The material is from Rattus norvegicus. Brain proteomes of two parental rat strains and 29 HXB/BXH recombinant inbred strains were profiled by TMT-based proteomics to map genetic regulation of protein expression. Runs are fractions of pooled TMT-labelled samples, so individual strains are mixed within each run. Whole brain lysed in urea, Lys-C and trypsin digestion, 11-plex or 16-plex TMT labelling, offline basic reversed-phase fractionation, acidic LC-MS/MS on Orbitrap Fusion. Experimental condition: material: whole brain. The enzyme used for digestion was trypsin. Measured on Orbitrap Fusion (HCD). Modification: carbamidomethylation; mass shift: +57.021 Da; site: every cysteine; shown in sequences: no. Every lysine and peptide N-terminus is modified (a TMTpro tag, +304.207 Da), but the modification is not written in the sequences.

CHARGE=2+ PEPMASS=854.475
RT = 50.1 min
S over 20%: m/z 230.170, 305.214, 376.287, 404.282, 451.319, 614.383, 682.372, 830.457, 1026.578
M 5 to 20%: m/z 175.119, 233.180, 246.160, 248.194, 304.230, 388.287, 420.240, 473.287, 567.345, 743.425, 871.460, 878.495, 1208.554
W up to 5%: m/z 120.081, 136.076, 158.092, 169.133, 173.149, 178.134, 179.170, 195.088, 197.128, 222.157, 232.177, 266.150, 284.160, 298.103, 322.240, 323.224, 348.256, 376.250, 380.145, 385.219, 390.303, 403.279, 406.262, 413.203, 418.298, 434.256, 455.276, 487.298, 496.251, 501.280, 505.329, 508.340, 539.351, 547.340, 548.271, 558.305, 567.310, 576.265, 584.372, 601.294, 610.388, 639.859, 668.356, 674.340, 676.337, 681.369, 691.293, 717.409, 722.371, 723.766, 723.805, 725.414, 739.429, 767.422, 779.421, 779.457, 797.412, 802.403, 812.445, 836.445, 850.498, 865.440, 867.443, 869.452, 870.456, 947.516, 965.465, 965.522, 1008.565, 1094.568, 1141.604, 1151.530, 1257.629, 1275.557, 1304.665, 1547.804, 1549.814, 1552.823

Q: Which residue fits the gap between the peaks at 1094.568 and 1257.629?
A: A gap of 163.061 fits tyrosine (Y), residue mass 163.063.

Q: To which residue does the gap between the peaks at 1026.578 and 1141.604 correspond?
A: The residue mass of aspartate (D) is 115.027, which matches the gap of 115.026.

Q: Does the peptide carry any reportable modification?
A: Nope.

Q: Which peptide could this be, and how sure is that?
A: VYDPVSEYK
Confidence: near certain
Next best: none

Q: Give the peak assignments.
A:
* 682.372 = b3
* 404.282 = b1
* 451.319 = y1
* 1026.578 = y6
* 376.287 = a1
* 305.214 = cleaved tag
* 614.383 = y2
* 830.457 = y4
* 567.345 = b2
* 878.495 = b5
* 743.425 = y3
* 1008.565 = y6-H2O
* 169.133 = int PV-CO
* 197.128 = int PV
* 850.498 = a5
* 1304.665 = y8
* 413.203 = int PVSE
* 136.076 = immonium Y
* 725.414 = y3-H2O
* 284.160 = int PVS
* 266.150 = int PVS-H2O
* 380.145 = int SEY
* 1094.568 = b7
* 576.265 = int PVSEY
* 965.522 = b6
* 947.516 = b6-H2O
* 539.351 = a2
* 1141.604 = y7
* 779.421 = b4
* 1257.629 = b8
* 812.445 = y4-H2O

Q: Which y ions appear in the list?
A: y1, y2, y3, y4, y6, y7 and y8.

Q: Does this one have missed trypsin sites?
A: The peptide contains none.

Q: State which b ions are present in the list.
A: b1, b2, b3, b4, b5, b6, b7 and b8.

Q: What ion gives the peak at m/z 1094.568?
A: It is b7 at m/z 1094.568: the first 7 residues (VYDPVSE), charge 1+.